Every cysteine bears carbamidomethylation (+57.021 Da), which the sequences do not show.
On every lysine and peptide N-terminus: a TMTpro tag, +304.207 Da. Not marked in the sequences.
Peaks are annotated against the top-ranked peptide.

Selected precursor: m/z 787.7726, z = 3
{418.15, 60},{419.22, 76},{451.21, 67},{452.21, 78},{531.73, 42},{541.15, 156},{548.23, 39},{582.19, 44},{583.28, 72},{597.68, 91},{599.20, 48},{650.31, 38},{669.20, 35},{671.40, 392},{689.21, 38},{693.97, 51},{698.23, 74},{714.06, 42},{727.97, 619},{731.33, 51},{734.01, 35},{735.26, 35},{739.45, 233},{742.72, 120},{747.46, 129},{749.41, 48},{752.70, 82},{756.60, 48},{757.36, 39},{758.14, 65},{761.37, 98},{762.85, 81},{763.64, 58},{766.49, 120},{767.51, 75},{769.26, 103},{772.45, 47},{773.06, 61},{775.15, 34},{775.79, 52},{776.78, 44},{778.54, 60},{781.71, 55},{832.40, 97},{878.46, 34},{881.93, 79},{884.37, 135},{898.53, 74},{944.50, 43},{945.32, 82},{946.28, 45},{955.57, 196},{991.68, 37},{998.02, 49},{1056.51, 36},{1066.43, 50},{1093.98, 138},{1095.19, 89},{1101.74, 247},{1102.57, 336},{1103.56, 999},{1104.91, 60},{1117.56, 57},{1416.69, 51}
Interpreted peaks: y4 = 749.41, y5 +E = 878.46, y6 +L = 991.68, y11^2 = 739.45, y13^2 +AD = 832.40, y14^2 +V = 881.93, y15^2 +F = 955.57, b1 +F = 452.21, b2 +F = 599.20, b3 +V = 698.23, b4 +A = 769.26, b5 +D = 884.37, b7 +TA = 1056.51, b9^2 +NE = 650.31, b11^2 +AL = 742.72, b15^2 = 1093.98
Peptide matches: {"FFVADTANEALEAAKR": "99%"}
Chemical formula: C94[13C]14H171N23[15N]4O31
Monoisotopic mass: 2360.2985 Da
Precursor error: -1.1 ppm
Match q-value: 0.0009
Protein's organism: Homo sapiens
Stretches of unproven order: T6-A7, N8-E9, A13-K15

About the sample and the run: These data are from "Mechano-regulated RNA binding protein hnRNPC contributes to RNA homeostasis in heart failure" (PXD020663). The sample originates from Homo sapiens. The sample was digested using trypsin. Tandem mass spectra were obtained on Orbitrap Fusion Lumos by means of CID fragmentation. Expect fragment mass errors of up to 0.5 m/z.